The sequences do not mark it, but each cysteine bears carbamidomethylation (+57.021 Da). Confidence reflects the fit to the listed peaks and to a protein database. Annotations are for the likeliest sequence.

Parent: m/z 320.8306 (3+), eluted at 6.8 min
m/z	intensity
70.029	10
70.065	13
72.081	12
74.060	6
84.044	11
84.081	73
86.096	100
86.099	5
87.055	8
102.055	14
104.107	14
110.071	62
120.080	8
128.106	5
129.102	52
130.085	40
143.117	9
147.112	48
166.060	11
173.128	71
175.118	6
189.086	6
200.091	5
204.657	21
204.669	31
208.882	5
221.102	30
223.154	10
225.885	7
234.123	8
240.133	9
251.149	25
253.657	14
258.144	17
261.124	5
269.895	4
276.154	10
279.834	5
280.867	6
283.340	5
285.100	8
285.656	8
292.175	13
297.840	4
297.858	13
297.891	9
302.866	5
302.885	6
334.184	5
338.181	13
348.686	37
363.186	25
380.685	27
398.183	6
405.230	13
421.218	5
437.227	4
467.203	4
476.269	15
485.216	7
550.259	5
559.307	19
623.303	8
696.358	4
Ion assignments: 74.060 -> y1++ | 84.044 -> imm(E-H2O) | 84.081 -> imm(K-NH3) | 86.096 -> imm(L/I) | 102.055 -> imm(E) | 110.071 -> imm(H) | 129.102 -> y1-H2O+ | 130.085 -> y1-NH3+ | 147.112 -> y1+ | 173.128 -> a2+ | 223.154 -> internal LH-CO | 251.149 -> internal LH | 258.144 -> y2-H2O+ | 261.124 -> internal M[+15.9949]L | 276.154 -> y2+ | 285.100 -> internal HM[+15.9949] | 338.181 -> b3+ | 348.686 -> y6-CH4SO++ | 363.186 -> y3+ | 380.685 -> y6++ | 398.183 -> internal LHM[+15.9949] | 405.230 -> y7-CH4SO++ | 421.218 -> b4-CH4SO+ | 437.227 -> y7++ | 467.203 -> b4-H2O+ | 476.269 -> y4+ | 485.216 -> b4+ | 559.307 -> y5-CH4SO+ | 623.303 -> y5+
Putative peptide: SLHM[+15.9949]LSEK, 99%
Modified residues: oxidation on M4; Molecular formula: C40H69N11O14S; Calculated monoisotopic mass: 959.4746 Da; Mass error: -4.8 ppm; Bonds covered: 7 of 7; From protein: Nebulette (Nebl, B7ZCI2); Residues: 865-872; Species: Mus musculus

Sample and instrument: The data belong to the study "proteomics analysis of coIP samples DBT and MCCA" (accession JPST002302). Taxon: Mus musculus. The sample: genotype: wild type; treatment: anti-DBT antibody pull-down. Digest: trypsin. These are HCD spectra acquired on Q Exactive.